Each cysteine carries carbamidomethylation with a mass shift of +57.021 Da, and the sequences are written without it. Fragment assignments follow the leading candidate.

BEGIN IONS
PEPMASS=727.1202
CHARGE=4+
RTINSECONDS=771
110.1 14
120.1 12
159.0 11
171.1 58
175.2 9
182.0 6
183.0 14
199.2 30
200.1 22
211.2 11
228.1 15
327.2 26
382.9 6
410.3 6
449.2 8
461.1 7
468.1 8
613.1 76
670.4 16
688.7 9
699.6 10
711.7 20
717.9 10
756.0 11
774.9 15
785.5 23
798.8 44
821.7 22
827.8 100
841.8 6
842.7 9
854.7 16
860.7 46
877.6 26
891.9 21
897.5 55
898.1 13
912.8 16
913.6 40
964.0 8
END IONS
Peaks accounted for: 110.1 [imm(H)], 120.1 [imm(F)], 159.0 [imm(W)], 171.1 [a2], 175.2 [y1], 199.2 [b2], 327.2 [b3], 449.2 [y4-17], 670.4 [y11(2+)], 688.7 [y18(3+)], 756.0 [y20(3+)], 774.9 [y21(3+) or b16-18(2+)], 785.5 [y13(2+)], 798.8 [y22(3+)], 827.8 [y23(3+)], 860.7 [y24(3+)], 877.6 [y15(2+)], 912.8 [y7 or y16(2+)]
Best match: VVQVSAGDSHTAALTEDGRVFLWGSFR (confidence 99%)
Modifications: none; Formula: C129H197N37O40; Mass error: -0.1 ppm; Bond coverage: 10 of 26; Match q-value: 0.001; Observed mass: 2904.452 Da

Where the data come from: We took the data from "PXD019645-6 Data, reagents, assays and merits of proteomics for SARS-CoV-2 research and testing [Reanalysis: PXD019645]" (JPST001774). The enzyme used for digestion was trypsin. Instrument for these spectra: Orbitrap Fusion Lumos. Fragments were measured at unit resolution, so match them within 0.5 m/z.